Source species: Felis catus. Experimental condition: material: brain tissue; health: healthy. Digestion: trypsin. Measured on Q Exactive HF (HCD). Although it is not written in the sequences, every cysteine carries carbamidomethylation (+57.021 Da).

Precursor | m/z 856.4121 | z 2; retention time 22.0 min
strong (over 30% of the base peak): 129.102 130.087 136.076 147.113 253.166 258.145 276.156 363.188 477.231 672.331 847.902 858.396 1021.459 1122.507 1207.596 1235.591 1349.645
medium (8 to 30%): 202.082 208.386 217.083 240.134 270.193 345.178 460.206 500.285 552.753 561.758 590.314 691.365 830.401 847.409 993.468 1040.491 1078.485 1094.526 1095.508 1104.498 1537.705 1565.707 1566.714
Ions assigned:
| m/z | ion |
|---|---|
| 147.113 | y1 |
| 276.156 | y2 |
| 363.188 | y3 |
| 477.231 | y4 |
| 590.314 | y5 |
| 691.365 | y6 |
| 1040.491 | y9 |
| 270.193 | b2 |
| 500.285 | b4 |
| 672.331 | b6 |
| 858.396 | b8 |
| 1021.459 | b9 |
| 1122.507 | b10 |
| 561.758 | b10(2+) |
| 1235.591 | b11 |
| 1349.645 | b12 |
| 1565.707 | b14 |
| 129.102 | y1-H2O |
| 130.087 | y1-NH3 |
| 258.145 | y2-H2O |
| 345.178 | y3-H2O |
| 460.206 | y4-NH3 |
| 253.166 | b2-NH3 |
| 1104.498 | b10-H2O |
| 552.753 | b10-H2O(2+) |
| 830.401 | a8 |
| 993.468 | a9 |
| 1207.596 | a11 |
| 1537.705 | a14 |
| 847.409 | precursor-H2O(2+) |
| 847.902 | precursor-NH3(2+) |
| 202.082 | internal NS |
| 217.083 | internal SE |
| 136.076 | imm(Y) |
| 1566.714 | b14 M+1 |
Putative peptide: LRTEGDGEYTLNSEK - confident, 99%
Share of listed intensity explained: 94%
Backbone bonds with an ion: 10 of 14
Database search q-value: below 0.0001
Neutral mass: 1710.810 Da